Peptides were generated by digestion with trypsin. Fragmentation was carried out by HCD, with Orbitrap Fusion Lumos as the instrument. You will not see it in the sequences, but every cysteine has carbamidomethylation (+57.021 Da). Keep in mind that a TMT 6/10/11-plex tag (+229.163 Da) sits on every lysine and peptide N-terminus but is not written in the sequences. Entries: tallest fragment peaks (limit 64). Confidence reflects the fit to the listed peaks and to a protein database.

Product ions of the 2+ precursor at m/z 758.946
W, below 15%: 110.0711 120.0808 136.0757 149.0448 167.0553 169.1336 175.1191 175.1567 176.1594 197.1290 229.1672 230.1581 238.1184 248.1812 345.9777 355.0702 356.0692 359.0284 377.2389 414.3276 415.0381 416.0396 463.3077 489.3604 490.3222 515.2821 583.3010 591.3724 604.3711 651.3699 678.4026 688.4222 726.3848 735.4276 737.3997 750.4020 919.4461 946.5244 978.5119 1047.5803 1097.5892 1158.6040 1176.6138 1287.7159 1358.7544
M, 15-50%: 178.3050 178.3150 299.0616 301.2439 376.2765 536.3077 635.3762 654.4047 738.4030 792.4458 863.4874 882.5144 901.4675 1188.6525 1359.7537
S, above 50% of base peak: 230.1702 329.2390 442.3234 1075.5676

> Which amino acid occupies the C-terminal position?
It is lysine (K).

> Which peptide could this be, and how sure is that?
VIPDIDVCK
Conf.: 0.99

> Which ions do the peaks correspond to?
376.2765 y1; 536.3077 y2; 635.3762 y3; 750.4020 y4; 863.4874 y5; 978.5119 y6; 1075.5676 y7; 1188.6525 y8; 329.2390 b1; 442.3234 b2; 654.4047 b4; 882.5144 b6; 301.2439 a1; 414.3276 a2; 230.1702 cleaved tag

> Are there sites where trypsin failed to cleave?
There are none.